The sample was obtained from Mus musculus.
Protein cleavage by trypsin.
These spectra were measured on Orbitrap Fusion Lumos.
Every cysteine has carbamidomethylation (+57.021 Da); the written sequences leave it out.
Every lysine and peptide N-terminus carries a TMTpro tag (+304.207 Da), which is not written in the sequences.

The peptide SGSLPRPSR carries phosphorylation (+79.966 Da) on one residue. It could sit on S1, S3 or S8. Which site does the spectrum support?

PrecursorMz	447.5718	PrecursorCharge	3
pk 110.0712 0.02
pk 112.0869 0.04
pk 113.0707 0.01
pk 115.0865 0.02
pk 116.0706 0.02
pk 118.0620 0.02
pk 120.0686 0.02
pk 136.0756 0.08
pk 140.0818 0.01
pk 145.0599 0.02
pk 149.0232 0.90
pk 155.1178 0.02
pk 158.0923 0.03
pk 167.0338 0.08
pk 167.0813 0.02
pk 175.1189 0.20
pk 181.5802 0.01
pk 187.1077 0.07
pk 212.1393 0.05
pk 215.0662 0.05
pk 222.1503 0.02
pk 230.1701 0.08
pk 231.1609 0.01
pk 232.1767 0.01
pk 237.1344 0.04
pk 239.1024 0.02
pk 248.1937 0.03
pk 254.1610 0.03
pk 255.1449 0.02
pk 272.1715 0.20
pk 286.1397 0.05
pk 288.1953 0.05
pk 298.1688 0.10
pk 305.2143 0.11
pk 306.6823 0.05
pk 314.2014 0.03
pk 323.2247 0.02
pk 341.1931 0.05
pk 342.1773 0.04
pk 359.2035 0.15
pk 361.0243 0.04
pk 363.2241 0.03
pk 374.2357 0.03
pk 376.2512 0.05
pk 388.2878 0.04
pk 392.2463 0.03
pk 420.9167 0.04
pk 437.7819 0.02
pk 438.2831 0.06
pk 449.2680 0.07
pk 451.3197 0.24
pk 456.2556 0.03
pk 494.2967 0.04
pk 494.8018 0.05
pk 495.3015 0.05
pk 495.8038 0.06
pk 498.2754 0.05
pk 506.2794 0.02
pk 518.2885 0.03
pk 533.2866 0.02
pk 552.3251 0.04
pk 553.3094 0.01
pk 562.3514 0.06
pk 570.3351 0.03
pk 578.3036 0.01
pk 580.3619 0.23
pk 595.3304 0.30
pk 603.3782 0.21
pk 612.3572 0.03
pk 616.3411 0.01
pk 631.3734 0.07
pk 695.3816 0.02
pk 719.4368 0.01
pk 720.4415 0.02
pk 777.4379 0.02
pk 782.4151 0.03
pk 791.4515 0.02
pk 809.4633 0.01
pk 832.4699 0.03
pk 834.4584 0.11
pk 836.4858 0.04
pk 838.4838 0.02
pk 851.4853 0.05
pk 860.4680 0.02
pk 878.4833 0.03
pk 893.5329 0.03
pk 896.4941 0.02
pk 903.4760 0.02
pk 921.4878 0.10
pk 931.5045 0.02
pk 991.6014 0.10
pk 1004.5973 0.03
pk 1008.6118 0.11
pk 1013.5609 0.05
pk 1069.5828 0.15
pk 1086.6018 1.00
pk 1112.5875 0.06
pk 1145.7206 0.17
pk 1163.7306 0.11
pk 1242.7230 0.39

Placement on S3 fits b1 at 392.2463 and b2 at 449.2680; placement on S1 does not. Putting the modification on S3 matches y5^2 at 306.6823, y3 at 359.2035 and y5 at 612.3572; putting it on S8 does not. It sits on S3: SGS[+79.9663]LPRPSR.

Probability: 90%
Lower-ranked matches: SGS[+79.9663]LPRSPR (5%)
Explained peaks for the leading candidate:
| m/z | ion |
|---|---|
| 112.0869 | R-NH3 immonium |
| 158.0923 | y1-NH3 |
| 175.1189 | y1 |
| 298.1688 | y5-NH3^2 |
| 305.2143 | cleaved tag |
| 306.6823 | y5^2 |
| 341.1931 | y3-H2O |
| 342.1773 | y3-NH3 |
| 359.2035 | y3 |
| 363.2241 | y6^2 |
| 392.2463 | b1 |
| 449.2680 | b2 |
| 498.2754 | y4-NH3 |
| 518.2885 | b3-H3PO4 |
| 595.3304 | y5-NH3 |
| 612.3572 | y5 |
| 631.3734 | b4-H3PO4 |
| 851.4853 | y8-H3PO4 |